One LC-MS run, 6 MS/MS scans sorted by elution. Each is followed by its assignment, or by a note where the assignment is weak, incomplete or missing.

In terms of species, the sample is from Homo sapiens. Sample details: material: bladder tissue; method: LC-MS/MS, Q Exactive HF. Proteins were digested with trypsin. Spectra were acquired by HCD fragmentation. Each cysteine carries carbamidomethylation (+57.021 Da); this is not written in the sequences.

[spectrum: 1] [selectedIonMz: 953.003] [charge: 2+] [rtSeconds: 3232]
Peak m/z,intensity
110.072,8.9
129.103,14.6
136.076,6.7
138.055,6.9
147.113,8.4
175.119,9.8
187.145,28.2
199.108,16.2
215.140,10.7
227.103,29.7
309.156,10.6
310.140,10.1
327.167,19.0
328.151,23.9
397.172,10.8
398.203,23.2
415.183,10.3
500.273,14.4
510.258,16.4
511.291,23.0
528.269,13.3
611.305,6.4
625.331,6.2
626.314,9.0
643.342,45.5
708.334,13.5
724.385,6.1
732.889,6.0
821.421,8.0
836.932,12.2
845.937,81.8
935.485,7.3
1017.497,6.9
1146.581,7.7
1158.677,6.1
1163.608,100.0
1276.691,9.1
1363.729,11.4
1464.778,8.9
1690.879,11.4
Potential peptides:
1) TLPETSLPNYATNLKDK (prob. 90%)
Theoretical neutral mass: 1903.9891 Da; Explained intensity: 65%; Cleavages seen: 6 of 16; Measured neutral mass: 1903.991 Da
Explained peaks: 129.103 y1-H2O, 136.076 imm(Y), 147.113 y1, 187.145 a2, 199.108 PE-CO internal, 215.140 b2, 227.103 PE internal, 310.140 PET-H2O internal, 328.151 PET internal, 415.183 PETS internal, 528.269 PETSL internal, 611.305 b6-H2O, 724.385 b7-H2O, 732.889 y13^2, 836.932 y15-H2O^2, 845.937 y15^2, 935.485 b9-H2O, 1146.581 y10-NH3, 1163.608 y10, 1276.691 y11, 1363.729 y12, 1464.778 y13, 1690.879 y15

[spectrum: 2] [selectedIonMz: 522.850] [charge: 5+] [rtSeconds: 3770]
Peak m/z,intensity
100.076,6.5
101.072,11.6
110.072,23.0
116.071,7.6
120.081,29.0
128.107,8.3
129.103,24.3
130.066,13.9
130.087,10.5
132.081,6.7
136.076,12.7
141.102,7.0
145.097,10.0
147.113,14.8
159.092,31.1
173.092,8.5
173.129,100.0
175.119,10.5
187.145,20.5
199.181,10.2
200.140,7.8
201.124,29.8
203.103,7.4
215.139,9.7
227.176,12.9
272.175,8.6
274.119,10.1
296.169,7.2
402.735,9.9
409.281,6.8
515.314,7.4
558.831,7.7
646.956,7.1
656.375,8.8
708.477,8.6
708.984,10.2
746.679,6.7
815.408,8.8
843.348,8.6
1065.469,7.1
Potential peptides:
1) TVATLWDGHAAVWHGYEVHGM(ox)EK (prob. 90%)
Theoretical neutral mass: 2609.2121 Da; Explained intensity: 58%; Cleavages seen: 6 of 22; Measured neutral mass: 2609.214 Da
Explained peaks: 110.072 imm(H), 129.103 y1-H2O, 130.087 y1-NH3, 136.076 imm(Y), 145.097 AT-CO internal, 147.113 y1, 159.092 imm(W), 173.092 AT internal, 173.129 a2, 187.145 TL-CO internal, 201.124 b2, 215.139 TL internal, 646.956 y17^3, 708.984 y18^3, 746.679 y19^3, 1065.469 y9

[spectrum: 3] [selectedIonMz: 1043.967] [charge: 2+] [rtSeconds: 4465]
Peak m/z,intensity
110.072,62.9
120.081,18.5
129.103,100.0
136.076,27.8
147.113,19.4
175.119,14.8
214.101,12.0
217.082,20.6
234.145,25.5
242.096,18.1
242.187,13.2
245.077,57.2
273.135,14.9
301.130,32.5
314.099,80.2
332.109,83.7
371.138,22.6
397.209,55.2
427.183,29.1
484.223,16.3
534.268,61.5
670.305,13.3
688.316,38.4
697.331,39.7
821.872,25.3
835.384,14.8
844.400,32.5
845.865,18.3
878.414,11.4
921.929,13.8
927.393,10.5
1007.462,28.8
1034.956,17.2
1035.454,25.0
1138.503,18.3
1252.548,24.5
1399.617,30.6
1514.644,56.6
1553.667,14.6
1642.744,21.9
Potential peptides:
1) DESLKDFNMYFYHYSK (prob. 99%)
Theoretical neutral mass: 2085.9142 Da; Explained intensity: 93%; Cleavages seen: 14 of 15; Measured neutral mass: 2085.919 Da
Explained peaks: 110.072 imm(H), 120.081 imm(F), 129.103 y1-H2O, 136.076 imm(Y), 147.113 y1, 217.082 a2, 234.145 y2, 242.187 LK internal, 245.077 b2, 273.135 YH-CO internal, 301.130 YH internal, 314.099 b3-H2O, 332.109 b3, 397.209 y3, 427.183 b4-H2O, 534.268 y4, 670.305 b6-H2O, 688.316 b6, 697.331 y5, 821.872 y12^2, 835.384 b7, 844.400 y6, 845.865 b13^2, 878.414 y13^2, 921.929 y14^2, 927.393 b14^2, 1007.462 y7, 1034.956 precursor-H2O^2, 1035.454 precursor-NH3^2, 1138.503 y8, 1252.548 y9, 1399.617 y10, 1514.644 y11, 1553.667 b12, 1642.744 y12

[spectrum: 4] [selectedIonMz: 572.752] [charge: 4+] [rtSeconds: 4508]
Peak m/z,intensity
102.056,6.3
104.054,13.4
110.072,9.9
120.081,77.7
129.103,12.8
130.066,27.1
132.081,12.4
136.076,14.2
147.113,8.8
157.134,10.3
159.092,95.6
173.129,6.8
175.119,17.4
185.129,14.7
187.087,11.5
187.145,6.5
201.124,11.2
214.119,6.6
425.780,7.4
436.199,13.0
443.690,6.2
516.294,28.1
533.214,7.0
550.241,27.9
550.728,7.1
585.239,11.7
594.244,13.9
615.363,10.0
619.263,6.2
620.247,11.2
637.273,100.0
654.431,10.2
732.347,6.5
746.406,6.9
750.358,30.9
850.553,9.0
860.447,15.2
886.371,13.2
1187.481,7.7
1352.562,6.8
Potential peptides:
1) KHNDDFEMTSFWLSNTCR (prob. 90%)
Theoretical neutral mass: 2286.9786 Da; Explained intensity: 69%; Cleavages seen: 7 of 17; Measured neutral mass: 2286.979 Da
Explained peaks: 102.056 imm(E), 104.054 imm(M), 110.072 imm(H), 120.081 imm(F), 159.092 imm(W), 173.129 LS-CO internal, 175.119 y1, 201.124 LS internal, 436.199 y3, 443.690 b7^2, 533.214 y4-NH3, 550.241 y4, 550.728 b9-H2O^2, 594.244 b10-H2O^2, 619.263 y5-H2O, 620.247 y5-NH3, 637.273 y5, 732.347 y6-H2O, 750.358 y6, 886.371 b7, 1187.481 b10-H2O, 1352.562 b11

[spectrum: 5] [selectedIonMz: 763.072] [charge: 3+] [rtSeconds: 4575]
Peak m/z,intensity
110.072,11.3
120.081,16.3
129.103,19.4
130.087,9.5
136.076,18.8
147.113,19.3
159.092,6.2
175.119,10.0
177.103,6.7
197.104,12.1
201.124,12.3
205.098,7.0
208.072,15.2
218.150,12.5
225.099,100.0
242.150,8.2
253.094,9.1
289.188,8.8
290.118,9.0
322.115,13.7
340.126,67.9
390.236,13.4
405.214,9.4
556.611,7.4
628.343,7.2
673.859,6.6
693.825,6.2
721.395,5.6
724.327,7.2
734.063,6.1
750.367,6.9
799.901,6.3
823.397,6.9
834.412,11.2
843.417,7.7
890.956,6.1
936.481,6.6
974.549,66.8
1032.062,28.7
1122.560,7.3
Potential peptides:
1) SHDPEEAIRHDVIVSIVTAAK (prob. 99%)
Theoretical neutral mass: 2286.1968 Da; Explained intensity: 74%; Cleavages seen: 11 of 20; Measured neutral mass: 2286.194 Da
Explained peaks: 110.072 imm(H), 129.103 y1-H2O, 130.087 y1-NH3, 147.113 y1, 197.104 a2, 201.124 y2-NH3, 218.150 y2, 225.099 b2, 253.094 HD internal, 289.188 y3, 322.115 b3-H2O, 340.126 b3, 390.236 y4, 693.825 b12^2, 734.063 y20^3, 750.367 b13^2, 799.901 b14^2, 834.412 b15-H2O^2, 843.417 b15^2, 890.956 b16-H2O^2, 974.549 y18^2, 1032.062 y19^2

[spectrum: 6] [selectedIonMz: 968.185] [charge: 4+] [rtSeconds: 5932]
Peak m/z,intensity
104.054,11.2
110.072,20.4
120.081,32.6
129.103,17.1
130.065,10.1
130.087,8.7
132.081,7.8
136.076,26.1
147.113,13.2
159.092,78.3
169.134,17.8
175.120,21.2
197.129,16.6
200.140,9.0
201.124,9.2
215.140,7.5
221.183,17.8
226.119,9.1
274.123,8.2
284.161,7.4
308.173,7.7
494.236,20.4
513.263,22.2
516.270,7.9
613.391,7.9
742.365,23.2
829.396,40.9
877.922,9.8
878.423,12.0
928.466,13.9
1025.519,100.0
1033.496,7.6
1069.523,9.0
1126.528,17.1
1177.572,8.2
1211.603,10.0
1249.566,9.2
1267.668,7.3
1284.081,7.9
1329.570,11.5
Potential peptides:
1) LGHGEPTFMNSTVFHVPDVADMDCWPVSPEFGHR via the M+1 peak (prob. 80%)
2) LGHGEPTFMN(deam)STVFHVPDVADMDCWPVSPEFGHR (prob. 10%)
Measured neutral mass: 3868.711 Da (M+1 peak)
Explained peaks, taking the likeliest candidate: 104.054 imm(M), 110.072 imm(H), 120.081 imm(F), 159.092 imm(W), 169.134 VP-CO internal, 175.120 y1, 197.129 VP internal, 201.124 TV internal, 284.161 PVS internal, 308.173 b3, 494.236 b5, 513.263 y9^2, 516.270 y4, 742.365 y6, 829.396 y7, 877.922 b16^2, 878.423 b16^2+i, 928.466 y8, 1025.519 y9, 1033.496 b19^2, 1126.528 b21^2, 1211.603 y10, 1249.566 b23^2, 1329.570 b24^2